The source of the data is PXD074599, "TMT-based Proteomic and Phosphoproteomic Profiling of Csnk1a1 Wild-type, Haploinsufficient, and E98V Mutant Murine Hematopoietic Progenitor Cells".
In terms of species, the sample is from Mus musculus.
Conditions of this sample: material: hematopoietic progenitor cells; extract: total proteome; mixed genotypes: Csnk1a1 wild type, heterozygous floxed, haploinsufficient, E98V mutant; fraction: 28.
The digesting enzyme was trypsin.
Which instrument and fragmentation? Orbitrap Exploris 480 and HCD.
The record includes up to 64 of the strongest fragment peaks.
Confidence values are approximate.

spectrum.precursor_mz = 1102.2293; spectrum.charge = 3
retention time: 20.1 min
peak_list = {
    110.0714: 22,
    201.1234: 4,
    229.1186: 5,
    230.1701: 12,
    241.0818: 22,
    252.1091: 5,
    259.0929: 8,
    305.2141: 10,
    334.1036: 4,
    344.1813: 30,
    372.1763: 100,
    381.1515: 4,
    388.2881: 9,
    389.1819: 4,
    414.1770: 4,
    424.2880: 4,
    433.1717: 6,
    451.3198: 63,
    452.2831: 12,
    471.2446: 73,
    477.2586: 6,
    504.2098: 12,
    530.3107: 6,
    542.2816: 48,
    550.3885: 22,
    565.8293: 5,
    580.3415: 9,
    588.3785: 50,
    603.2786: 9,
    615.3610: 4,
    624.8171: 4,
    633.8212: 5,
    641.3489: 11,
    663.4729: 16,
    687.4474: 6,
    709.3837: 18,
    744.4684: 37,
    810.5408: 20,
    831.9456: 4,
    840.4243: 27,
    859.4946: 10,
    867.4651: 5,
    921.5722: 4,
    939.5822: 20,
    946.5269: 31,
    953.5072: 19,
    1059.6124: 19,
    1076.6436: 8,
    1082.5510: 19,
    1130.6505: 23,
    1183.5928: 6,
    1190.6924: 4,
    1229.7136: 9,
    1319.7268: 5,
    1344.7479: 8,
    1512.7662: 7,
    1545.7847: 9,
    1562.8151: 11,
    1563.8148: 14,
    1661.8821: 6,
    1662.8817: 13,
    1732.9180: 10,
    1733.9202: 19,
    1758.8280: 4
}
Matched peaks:
451.3198 y1
550.3885 y2
663.4729 y3
810.5408 y4
939.5822 y5
1076.6436 y6
1190.6924 y7
1319.7268 y8
1661.8821 y11
452.2831 b1
580.3415 b2
709.3837 b3
840.4243 b4
953.5072 b5
1082.5510 b6
1183.5928 b7
1512.7662 b10
1758.8280 b12
921.5722 y5-H2O
1059.6124 y6-NH3
530.3107 y6-NH3^2+
424.2880 a1
344.1813 int IET
381.1515 int ENH
414.1770 int HEF
110.0714 immonium H
305.2141 whole tag
Interpretation: [TMTpro]-FQEMIETTLDMDQVENHEFLVK[TMTpro] [99%]
Molecular formula: C134[13C]14H232N30[15N]4O46S2; Calculated monoisotopic mass: 3303.6652 Da; Explained intensity: 39%; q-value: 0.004; Source protein: DNA mismatch repair protein Msh2 (Msh2, P43247); Taxon: Mus musculus